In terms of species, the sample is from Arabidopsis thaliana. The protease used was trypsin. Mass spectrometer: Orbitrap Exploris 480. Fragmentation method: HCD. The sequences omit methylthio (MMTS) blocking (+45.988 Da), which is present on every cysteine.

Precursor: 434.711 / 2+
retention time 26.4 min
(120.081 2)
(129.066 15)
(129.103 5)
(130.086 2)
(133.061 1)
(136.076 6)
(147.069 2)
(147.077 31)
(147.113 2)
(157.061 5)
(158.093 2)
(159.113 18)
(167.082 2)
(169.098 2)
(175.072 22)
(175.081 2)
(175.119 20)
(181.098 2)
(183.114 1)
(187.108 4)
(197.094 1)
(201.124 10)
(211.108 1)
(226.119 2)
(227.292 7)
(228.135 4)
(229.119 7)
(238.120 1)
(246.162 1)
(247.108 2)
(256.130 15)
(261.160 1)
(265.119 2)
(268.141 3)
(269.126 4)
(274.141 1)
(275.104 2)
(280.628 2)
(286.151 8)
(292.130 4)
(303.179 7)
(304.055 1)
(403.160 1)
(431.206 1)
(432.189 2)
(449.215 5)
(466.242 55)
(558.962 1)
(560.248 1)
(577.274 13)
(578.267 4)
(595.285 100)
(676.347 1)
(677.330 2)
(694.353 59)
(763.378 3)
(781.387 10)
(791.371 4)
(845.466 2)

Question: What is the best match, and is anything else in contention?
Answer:
1. SSVEYQR [0.99]

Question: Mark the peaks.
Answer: 136.076 immonium Y, 147.077 a2, 157.061 b2-H2O, 158.093 y1-NH3, 159.113 int SV-CO, 169.098 int SV-H2O, 175.072 b2, 175.119 y1, 187.108 int SV, 201.124 int VE-CO, 211.108 int VE-H2O, 229.119 int VE, 256.130 b3-H2O, 274.141 b3, 286.151 y2-NH3, 292.130 int YQ, 303.179 y2, 449.215 y3-NH3, 466.242 y3, 577.274 y4-H2O, 595.285 y4, 676.347 y5-H2O, 677.330 y5-NH3, 694.353 y5, 763.378 y6-H2O, 781.387 y6

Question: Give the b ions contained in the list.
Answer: b2 and b3.

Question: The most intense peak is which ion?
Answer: The annotation at m/z 595.285 is y4, which stands for the last 4 residues (EYQR), charge 1+.

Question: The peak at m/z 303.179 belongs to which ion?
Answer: Assignment for m/z 303.179: y2, i.e. the last 2 residues (QR), charge 1+.

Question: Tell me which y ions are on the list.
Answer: y1, y2, y3, y4, y5 and y6.